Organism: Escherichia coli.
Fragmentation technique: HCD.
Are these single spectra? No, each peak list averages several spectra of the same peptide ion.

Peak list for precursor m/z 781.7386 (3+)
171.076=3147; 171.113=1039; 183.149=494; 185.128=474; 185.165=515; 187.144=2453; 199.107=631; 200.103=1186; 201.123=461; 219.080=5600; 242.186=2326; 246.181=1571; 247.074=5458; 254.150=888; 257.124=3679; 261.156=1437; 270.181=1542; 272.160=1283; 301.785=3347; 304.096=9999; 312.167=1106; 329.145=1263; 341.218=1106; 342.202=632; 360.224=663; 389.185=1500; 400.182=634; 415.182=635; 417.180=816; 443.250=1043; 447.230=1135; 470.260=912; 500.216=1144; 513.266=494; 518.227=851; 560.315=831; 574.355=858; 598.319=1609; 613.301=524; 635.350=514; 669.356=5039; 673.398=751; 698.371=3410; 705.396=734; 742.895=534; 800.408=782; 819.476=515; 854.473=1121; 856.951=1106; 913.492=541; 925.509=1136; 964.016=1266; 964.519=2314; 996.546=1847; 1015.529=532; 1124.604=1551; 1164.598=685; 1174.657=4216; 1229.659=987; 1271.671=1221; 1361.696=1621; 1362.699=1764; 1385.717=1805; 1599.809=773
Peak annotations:
246.181  y_2 +VK
698.371  y_6
854.473  y_7 +R
925.509  y_8 +A
996.546  y_9 +A
1124.604  y_10 +Q
1271.671  y_11 +F
1385.717  y_12 +N
742.895  y_13^2 +V
1599.809  y_14 +D
800.408  y_14^2
856.951  y_15^2 +L
913.492  y_16^2 +L
964.016  y_17^2 +T
247.074  b_2 +DM
304.096  b_3 +G
417.180  b_4 +I
518.227  b_5 +T
500.216  b_5-18
613.301  b_6-18
219.080  a_2
389.185  a_4
171.113  int GI
200.103  int QA
254.150  int GIT-18
272.160  int GIT
329.145  int DVN
342.202  int LLD
443.250  int TLLD
964.519  y_17^2 iso1
Possible sequences: {"DMGITLLDVNFQAARPPEEVK": "99%"}
Calculated monoisotopic mass: 2342.1940 Da; Matched intensity: 53%; Protein: Modulator of FtsH protease HflK (hflK, P0ABC7); Residues: 228-248